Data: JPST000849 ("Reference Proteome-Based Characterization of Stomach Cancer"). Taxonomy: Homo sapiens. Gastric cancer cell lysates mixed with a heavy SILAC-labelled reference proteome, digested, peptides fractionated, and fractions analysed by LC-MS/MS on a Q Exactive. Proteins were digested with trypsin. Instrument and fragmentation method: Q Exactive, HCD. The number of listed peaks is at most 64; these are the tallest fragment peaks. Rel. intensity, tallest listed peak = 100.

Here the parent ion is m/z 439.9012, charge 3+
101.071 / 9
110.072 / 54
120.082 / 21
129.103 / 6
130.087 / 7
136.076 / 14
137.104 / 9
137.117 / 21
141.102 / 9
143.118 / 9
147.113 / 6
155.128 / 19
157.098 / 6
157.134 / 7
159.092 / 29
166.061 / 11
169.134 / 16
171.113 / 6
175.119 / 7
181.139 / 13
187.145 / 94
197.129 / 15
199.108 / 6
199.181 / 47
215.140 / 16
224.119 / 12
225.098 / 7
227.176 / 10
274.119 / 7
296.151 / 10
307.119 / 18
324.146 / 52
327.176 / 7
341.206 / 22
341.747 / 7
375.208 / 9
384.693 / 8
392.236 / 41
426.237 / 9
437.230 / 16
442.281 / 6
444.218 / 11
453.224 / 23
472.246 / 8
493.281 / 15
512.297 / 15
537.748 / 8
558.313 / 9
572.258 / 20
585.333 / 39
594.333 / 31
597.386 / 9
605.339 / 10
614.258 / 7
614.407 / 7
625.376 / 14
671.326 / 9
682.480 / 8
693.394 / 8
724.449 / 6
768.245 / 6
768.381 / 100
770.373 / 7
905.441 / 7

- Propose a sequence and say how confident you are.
  LLWHPVMNGDK[Label:13C(6)15N(2)], 0.99

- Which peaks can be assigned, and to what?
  {"110.072": "imm H", "137.117": "y(1)-18", "155.128": "y(1)", "159.092": "imm W", "199.181": "a(2)", "227.176": "b(2)", "327.176": "y(3)", "384.693": "y(7)(2+)", "437.230": "int LWH", "444.218": "y(8)-18(2+)", "453.224": "y(8)(2+)", "537.748": "y(9)-17(2+)", "572.258": "y(5)", "614.258": "int PVMNGD", "671.326": "y(6)", "768.381": "y(7)", "905.441": "y(8)"}

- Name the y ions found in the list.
  y1, y3, y5, y6, y7 and y8.

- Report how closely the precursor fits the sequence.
  The calculated m/z is 439.9003, so the error is +2.0 ppm.